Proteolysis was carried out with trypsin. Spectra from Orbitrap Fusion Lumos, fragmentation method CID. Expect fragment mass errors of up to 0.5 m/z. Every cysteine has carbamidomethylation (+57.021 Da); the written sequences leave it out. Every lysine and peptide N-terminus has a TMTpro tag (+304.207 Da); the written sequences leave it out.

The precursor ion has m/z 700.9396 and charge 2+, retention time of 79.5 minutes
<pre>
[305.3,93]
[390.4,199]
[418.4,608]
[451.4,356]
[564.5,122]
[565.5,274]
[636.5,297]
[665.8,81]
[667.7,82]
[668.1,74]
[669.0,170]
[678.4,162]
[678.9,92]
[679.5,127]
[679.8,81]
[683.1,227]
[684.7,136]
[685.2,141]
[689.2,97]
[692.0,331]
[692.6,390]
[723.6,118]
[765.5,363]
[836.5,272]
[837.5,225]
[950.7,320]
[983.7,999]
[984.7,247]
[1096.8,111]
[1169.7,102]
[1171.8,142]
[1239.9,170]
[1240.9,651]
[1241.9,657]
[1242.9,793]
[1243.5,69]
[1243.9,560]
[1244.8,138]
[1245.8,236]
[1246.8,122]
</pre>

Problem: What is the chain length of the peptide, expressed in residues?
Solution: Residues: 7.

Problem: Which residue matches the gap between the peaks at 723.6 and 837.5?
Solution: It works out to 113.9, which fits asparagine (N) (residue mass 114.0).

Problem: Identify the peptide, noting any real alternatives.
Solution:
- IFASNLK, probability 99%

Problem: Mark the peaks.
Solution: [(451.4, "y1"), (564.5, "y2"), (678.4, "y3"), (765.5, "y4"), (836.5, "y5"), (983.7, "y6"), (418.4, "b1"), (565.5, "b2"), (636.5, "b3"), (723.6, "b4"), (837.5, "b5"), (950.7, "b6"), (390.4, "a1"), (692.0, "p-H2O(2+)"), (984.7, "y6+i")]

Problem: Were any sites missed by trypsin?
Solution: Missed sites: 0.